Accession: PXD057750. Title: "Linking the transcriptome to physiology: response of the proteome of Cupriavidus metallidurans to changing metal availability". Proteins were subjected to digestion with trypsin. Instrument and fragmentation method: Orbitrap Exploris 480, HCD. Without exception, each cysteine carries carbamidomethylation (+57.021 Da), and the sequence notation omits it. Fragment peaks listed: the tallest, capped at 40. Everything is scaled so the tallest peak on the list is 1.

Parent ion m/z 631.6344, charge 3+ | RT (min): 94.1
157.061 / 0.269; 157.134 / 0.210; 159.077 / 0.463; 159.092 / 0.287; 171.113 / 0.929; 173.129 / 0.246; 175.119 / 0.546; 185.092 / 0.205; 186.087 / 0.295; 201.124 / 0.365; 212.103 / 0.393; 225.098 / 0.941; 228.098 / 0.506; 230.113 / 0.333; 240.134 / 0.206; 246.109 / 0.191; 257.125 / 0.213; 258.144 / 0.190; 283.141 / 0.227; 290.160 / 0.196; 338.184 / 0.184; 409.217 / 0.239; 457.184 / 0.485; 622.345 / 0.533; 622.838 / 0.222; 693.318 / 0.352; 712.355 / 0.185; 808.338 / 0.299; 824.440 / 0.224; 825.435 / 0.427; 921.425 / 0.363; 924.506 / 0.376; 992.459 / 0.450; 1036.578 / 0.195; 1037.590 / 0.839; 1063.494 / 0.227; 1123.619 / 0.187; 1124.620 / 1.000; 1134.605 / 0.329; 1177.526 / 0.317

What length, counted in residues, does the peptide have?
It contains 19 residues.

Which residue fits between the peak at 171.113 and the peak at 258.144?
The gap equals 87.031 and corresponds to serine (S), which has a residue mass of 87.032.

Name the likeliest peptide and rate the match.
GLSSAASAANAAIDHVHDW
Match confidence: almost certain, 99%

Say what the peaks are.
immonium W = 159.092, b2 = 171.113, internal SAA-H2O = 212.103, internal SSA-H2O = 228.098, internal SAA = 230.113, b3-H2O = 240.134, internal SSA = 246.109, internal AAN = 257.125, b3 = 258.144, y3 = 457.184, y5 = 693.318, y6 = 808.338, y7 = 921.425, y8 = 992.459, y9 = 1063.494, y10 = 1177.526